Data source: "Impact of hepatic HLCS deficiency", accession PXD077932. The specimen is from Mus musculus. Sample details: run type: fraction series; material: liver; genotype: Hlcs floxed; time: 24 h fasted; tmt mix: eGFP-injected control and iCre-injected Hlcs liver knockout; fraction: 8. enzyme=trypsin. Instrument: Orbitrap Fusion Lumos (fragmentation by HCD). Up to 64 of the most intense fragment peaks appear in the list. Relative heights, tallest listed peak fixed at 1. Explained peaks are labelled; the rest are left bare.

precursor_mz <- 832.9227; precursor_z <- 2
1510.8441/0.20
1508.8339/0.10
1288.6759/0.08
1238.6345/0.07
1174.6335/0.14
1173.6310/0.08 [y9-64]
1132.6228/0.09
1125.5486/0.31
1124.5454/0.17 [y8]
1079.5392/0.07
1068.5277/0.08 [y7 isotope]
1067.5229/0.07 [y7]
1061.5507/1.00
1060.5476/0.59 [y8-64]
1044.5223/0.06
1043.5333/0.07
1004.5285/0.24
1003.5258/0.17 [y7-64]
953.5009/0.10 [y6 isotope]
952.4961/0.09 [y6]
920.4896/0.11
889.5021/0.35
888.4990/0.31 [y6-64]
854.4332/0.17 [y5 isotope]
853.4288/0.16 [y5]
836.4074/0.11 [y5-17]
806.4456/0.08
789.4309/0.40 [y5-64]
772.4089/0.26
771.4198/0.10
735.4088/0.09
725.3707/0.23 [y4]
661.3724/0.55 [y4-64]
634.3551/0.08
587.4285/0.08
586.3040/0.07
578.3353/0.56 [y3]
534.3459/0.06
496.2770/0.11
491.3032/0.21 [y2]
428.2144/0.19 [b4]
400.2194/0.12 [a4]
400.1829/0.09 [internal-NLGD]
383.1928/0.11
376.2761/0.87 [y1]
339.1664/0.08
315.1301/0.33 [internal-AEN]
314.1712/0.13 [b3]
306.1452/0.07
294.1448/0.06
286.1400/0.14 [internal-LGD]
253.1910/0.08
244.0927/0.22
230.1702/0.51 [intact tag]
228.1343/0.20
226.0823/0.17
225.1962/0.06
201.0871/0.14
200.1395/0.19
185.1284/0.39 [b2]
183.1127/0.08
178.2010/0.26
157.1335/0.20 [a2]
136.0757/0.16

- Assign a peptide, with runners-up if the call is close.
  IAENLGDVQM[+15.9949]SDK[+229.1629]
Chance of being right: 0.99

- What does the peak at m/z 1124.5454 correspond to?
  m/z 1124.5454 = y8; the last 8 residues (GDVQMSDK), charge 1+.

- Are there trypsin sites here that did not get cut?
  No missed cleavages.